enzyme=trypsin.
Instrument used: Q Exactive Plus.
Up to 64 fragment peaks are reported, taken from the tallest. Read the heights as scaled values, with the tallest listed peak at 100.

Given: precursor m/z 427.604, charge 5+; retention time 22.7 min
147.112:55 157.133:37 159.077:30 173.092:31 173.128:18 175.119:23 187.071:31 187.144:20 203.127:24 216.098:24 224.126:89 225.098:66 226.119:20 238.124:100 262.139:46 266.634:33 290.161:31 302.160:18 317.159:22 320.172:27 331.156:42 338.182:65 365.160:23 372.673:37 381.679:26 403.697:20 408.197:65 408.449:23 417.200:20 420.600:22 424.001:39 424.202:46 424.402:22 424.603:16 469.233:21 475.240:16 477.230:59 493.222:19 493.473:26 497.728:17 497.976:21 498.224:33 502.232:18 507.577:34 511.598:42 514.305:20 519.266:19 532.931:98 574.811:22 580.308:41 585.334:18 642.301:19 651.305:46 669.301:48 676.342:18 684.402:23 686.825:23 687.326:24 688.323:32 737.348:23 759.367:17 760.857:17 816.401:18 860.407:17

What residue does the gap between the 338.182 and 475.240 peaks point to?
Difference 137.058, in line with histidine (H) (residue mass 137.059).

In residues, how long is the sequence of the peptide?
19 amino acid residues.

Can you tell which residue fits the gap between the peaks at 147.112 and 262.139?
The residue mass of aspartate (D) is 115.027, which matches the gap of 115.027.

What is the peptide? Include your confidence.
HSIHGETASTIRDDHSQDK (confidence 99%)

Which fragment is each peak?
[(147.112, "y1+"), (159.077, "int AS"), (173.092, "int TA"), (187.071, "int GE"), (216.098, "int SQ"), (225.098, "b2+"), (238.124, "b4++"), (262.139, "y2+"), (266.634, "b5++"), (320.172, "b3-H2O+"), (331.156, "b6++"), (338.182, "b3+"), (365.160, "y6++"), (372.673, "b7-H2O++"), (381.679, "b7++"), (408.197, "b8-H2O++"), (417.200, "b8++"), (424.001, "prec-H2O^5"), (424.202, "prec-NH3^5"), (424.402, "prec-NH3^5 iso1"), (424.603, "prec-NH3^5 iso2"), (469.233, "b13+++"), (475.240, "b4+"), (477.230, "y4+"), (502.232, "b10-H2O++"), (507.577, "b14+++"), (642.301, "y11-H2O++"), (651.305, "y11++"), (686.825, "y12++"), (687.326, "y12++ iso1"), (737.348, "y13++"), (760.857, "b14++")]

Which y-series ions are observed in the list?
y1, y2, y4, y6, y11, y12 and y13.

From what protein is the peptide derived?
Hexokinase (HXK, Q969A8), residues 340 to 358.